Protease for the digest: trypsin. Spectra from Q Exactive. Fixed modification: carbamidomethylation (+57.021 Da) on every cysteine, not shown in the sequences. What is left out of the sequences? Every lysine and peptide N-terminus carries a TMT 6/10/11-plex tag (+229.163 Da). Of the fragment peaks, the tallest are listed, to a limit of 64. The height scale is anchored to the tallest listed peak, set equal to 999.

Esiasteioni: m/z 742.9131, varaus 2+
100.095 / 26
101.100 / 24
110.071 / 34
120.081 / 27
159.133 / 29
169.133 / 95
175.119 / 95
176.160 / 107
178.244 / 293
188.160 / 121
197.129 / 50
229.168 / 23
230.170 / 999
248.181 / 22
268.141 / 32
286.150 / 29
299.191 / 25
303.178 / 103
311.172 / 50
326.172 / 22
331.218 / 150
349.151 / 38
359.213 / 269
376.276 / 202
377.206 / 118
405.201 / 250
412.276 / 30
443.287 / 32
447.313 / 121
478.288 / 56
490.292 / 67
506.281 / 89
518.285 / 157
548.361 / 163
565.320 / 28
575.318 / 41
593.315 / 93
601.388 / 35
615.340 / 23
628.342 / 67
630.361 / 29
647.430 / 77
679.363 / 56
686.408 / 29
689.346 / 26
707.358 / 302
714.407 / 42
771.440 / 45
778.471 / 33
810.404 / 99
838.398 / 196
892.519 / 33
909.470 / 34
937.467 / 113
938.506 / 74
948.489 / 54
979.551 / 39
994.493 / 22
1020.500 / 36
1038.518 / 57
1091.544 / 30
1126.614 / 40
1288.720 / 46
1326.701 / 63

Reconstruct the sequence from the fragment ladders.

At charge 2+, a precursor m/z of 742.9131 gives a neutral mass of 1483.812 Da.

Reading from the C-terminal end, the y series starts at water plus a proton (19.018):
y1 376.276: +357.258 = K(+229.16)
y2 447.313: +71.037 = A
y3 548.361: +101.048 = T
y4 647.430: +99.069 = V
y5 778.471: +131.041 = M
y6 892.519: +114.048 = N
y7 979.551: +87.032 = S
y8 1126.614: +147.063 = F
Subtract the last y ion from the whole peptide (MH+): 358.20 = E with the terminal +229.16

b ladder from the N-terminus, baseline proton = 1.007:
b1 359.213: +358.206 = E with the terminal +229.16
b2 506.281: +147.068 = F
b3 593.315: +87.034 = S
b4 707.358: +114.043 = N
b5 838.398: +131.040 = M
b6 937.467: +99.069 = V
b7 1038.518: +101.051 = T
Mass difference, last b ion to MH+ minus H2O: 428.29 = a gap, perhaps A + K(+229.16)

We match the spectrum to EFSNMVTAK, calculated mass 1483.811 Da.

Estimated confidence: secure, 99%
Assigned peaks: intact tag at 230.170 | b(4) at 707.358 | b(1) at 359.213 | y(1) at 376.276 | b(5) at 838.398 | y(3) at 548.361 | a(1) at 331.218 | y(2) at 447.313 | b(6) at 937.467 | a(5) at 810.404 | b(3) at 593.315 | b(2) at 506.281 | y(4) at 647.430 | b(7) at 1038.518 | a(4) at 679.363 | a(2) at 478.288 | y(8) at 1126.614 | y(7) at 979.551 | int. FSN at 349.151 | b(7)-18 at 1020.500 | a(6) at 909.470 | y(5) at 778.471 | y(6) at 892.519 | b(8)-18 at 1091.544 | a(3) at 565.320 | Imm-F at 120.081 | b(4)-18 at 689.346